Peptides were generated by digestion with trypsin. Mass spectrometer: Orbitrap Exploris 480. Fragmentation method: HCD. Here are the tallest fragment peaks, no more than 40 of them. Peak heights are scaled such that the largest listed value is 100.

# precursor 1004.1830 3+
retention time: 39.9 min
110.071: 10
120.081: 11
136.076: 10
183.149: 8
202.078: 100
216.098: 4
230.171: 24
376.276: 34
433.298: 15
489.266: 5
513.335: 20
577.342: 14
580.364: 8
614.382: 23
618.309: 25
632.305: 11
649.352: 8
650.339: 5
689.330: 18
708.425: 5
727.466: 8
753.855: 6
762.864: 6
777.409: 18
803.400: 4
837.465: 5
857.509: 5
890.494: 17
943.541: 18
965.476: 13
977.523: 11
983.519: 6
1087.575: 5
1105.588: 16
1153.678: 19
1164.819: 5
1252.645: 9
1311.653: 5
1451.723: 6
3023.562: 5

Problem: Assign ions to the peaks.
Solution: 376.276 (y1 +K(+229.16)) | 513.335 (y2 +H) | 614.382 (y3 +T) | 727.466 (y4 +I) | 943.541 (y6 +SE) | 1153.678 (y8 +PL) | 577.342 (y8 2+) | 649.352 (b4) | 777.409 (b5 +Q) | 890.494 (b6 +L) | 977.523 (b7 +S) | 1105.588 (b8 +Q) | 1252.645 (b9 +F) | 1087.575 (b8-H2O) | 216.098 (int. TN) | 110.071 (H immonium) | 120.081 (F immonium) | 230.171 (whole tag)

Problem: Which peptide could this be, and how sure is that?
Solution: (+229.16)-FGTNQLSQFM(+15.99)DQTNPLSEITHK(+229.16) - secure